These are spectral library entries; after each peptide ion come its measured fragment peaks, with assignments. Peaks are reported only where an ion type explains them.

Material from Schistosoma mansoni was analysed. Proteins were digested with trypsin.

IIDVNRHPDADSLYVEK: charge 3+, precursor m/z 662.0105
147.112   49% <y1+>
199.180   80% <a2+>
227.175   22% <b2+>
258.144   50% <y2-H2O+>
276.155   29% <y2+>
375.224   21% <y3+>
538.294   31% <y4+>
711.415   27% <b6+>
738.393   17% <y6+>
848.482   35% <b7+>
1060.546   18% <b9+>
1246.627   47% <b11+>
1305.659   32% <a12+>
1315.646   100% <b12-H2O+>
1333.649   87% <b12+>
1757.848   41% <y15+>
Assignment confidence: near certain

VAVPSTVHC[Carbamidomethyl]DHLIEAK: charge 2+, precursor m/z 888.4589
129.102   93% <y1-H2O+>
130.087   27% <y1-NH3+>
143.118   28% <a2+>
147.113   59% <y1+>
171.112   100% <b2+>
200.139   11% <y2-H2O+>
201.124   26% <y2-NH3+>
218.150   42% <y2+>
268.131   23% <PST-H2O internal>
286.140   24% <PST internal>
329.183   32% <y3-H2O+>
347.192   14% <y3+>
460.276   11% <y4+>
710.418   15% <y6+>
985.468   19% <y8+>
1122.541   32% <y9+>
1506.730   61% <y13+>
Assignment confidence: near certain

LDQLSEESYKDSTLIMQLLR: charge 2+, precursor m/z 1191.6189
175.119   32% <y1+>
197.128   9% <TL-H2O internal>
199.071   6% <SE-H2O internal>
201.123   12% <a2+>
214.155   7% <QL-CO internal>
215.139   6% <TL internal>
217.082   10% <SE internal>
229.117   17% <b2+>
242.149   6% <QL internal>
244.093   15% <DQ internal>
288.203   9% <y2+>
328.114   6% <SEE-H2O internal>
329.182   9% <a3+>
339.166   6% <b3-H2O+>
340.150   7% <b3-NH3+>
346.122   10% <SEE internal>
357.176   74% <b3+>
401.287   9% <y3+>
470.257   12% <b4+>
529.344   9% <y4+>
660.385   41% <y5+>
668.322   5% <b6-H2O+>
773.471   27% <y6+>
886.551   9% <y7+>
987.611   10% <y8+>
1074.636   100% <y9+>
1189.661   86% <y10+>
1317.761   59% <y11+>
1480.813   31% <y12+>
1567.846   90% <y13+>
1678.873   7% <y14-H2O+>
1696.890   55% <y14+>
1808.901   5% <y15-NH3+>
1894.945   6% <y16-H2O+>
2026.050   18% <y17+>
2137.086   24% <y18-NH3+>
Assignment confidence: near certain

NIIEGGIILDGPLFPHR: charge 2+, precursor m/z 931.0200
143.118   6% <GI-CO internal>
171.113   5% <GI internal>
175.119   18% <y1+>
183.149   7% <PL-CO internal>
200.140   49% <a2+>
211.144   6% <PL internal>
228.134   34% <b2+>
235.120   10% <PH internal>
243.134   5% <IE internal>
341.217   14% <b3+>
357.177   8% <IEGG internal>
392.204   9% <y3-NH3+>
409.230   23% <y3+>
470.263   4% <b4+>
556.299   9% <y4+>
584.306   6% <b6+>
766.436   6% <y6+>
823.458   100% <y7+>
938.485   18% <y8+>
1051.569   23% <y9+>
1164.655   30% <y10+>
1391.773   28% <y13+>
1502.808   4% <y14-H2O+>
1520.814   22% <y14+>
1633.905   10% <y15+>
Assignment confidence: near certain

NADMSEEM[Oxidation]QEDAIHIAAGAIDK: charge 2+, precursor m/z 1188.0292
186.088   65% <b2+>
199.071   7% <SE-H2O internal>
200.102   9% <AAG internal>
217.081   8% <SE internal>
219.079   6% <MS internal>
244.129   7% <y2-H2O+>
251.149   8% <IH internal>
262.139   48% <y2+>
271.140   12% <AAGA internal>
301.114   52% <b3+>
313.186   11% <IAAG internal>
322.187   12% <AIH internal>
334.106   8% <DMS internal>
346.124   8% <SEE internal>
375.222   16% <y3+>
432.155   7% <b4+>
503.281   31% <y5+>
519.184   7% <b5+>
574.317   46% <y6+>
645.358   100% <y7+>
758.435   30% <y8+>
895.508   41% <y9+>
1079.613   15% <y11+>
2260.972   8% <y21+>
Assignment confidence: near certain

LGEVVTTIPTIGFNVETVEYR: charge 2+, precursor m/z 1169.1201
171.112   2% <b2+>
175.119   4% <y1+>
183.113   2% <VT-H2O internal>
187.071   2% <GE internal>
201.123   3% <VT internal>
229.117   4% <EV internal>
282.144   5% <b3-H2O+>
286.140   5% <GEV internal>
300.155   11% <b3+>
338.181   6% <y2+>
371.230   3% <a4+>
385.207   2% <GEVV internal>
399.222   7% <b4+>
467.222   2% <y3+>
470.297   1% <a5+>
498.291   4% <b5+>
667.341   5% <y5+>
682.381   3% <b7-H2O+>
1009.497   2% <y8+>
1213.582   11% <y10+>
1427.711   2% <y12+>
1506.761   2% <y13-H2O+>
1524.767   100% <y13+>
1637.849   9% <y14+>
1738.899   5% <y15+>
1839.942   14% <y16+>
1939.004   3% <y17+>
Assignment confidence: near certain